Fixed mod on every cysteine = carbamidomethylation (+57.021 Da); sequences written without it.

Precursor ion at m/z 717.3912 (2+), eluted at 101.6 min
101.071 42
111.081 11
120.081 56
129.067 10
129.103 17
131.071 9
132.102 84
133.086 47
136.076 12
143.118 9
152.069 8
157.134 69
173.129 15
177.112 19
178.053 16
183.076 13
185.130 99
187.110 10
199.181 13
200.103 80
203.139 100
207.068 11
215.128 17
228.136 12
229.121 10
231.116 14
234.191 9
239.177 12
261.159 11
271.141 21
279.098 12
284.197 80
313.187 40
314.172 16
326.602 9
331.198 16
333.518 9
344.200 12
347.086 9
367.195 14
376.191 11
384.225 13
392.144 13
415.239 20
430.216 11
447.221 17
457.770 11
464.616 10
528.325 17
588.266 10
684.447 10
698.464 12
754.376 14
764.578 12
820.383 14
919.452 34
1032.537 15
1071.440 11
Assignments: imm. Q at 101.07 | imm. F at 120.08 | y1 at 132.10 | a2 at 157.13 | b2 at 185.13 | int. AQ at 200.10 | y2 at 203.14 | int. VM at 231.12 | int. FL at 261.16 | int. AQA at 271.14 | b3 at 284.20 | y3-H2O at 313.19 | y3-NH3 at 314.17 | y3 at 331.20 | int. LVM at 344.20 | y4-H2O at 384.23 | int. EDF at 392.14 | b4 at 415.24 | int. DFLA at 447.22 | b5 at 528.33 | b7-H2O at 754.38 | b8 at 919.45 | b9 at 1032.54
Leading candidate: ALVMLEDFLAQAL (0.99)
Elemental formula: C66H108N14O19S
Calculated mass: 1432.7636 Da
Mass error: +3.0 ppm
Share of listed intensity explained: 66%
Bonds covered: 9 of 12
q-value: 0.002
Measured neutral mass: 1432.768 Da
Peptide ends: one end was not made by the enzyme

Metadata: Source species: Marchantia polymorpha. Digestion: trypsin. Mass spectrometer Q Exactive, fragmentation HCD.